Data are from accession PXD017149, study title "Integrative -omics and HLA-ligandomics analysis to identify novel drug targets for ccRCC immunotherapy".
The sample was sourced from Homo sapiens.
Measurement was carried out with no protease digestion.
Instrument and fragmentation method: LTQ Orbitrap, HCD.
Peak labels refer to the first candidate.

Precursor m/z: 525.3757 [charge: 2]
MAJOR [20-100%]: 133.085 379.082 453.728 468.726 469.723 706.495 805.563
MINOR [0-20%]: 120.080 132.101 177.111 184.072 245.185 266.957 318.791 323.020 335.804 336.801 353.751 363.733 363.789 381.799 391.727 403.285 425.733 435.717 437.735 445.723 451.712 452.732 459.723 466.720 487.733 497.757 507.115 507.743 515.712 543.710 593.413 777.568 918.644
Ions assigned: y1 at 132.101, y2 at 245.185, b5 at 593.413, b6 at 706.495, b6++ at 353.751, b7 at 805.563, b7++ at 403.285, b8 at 918.644, a7 at 777.568
Best hit: RLIPIIVLL - likely, 70%; PRLLLLVLL - long shot, 20%; RPLLLLVLL - long shot, 5%
The evidence is split between these peptides.
Observed mass: 1048.737 Da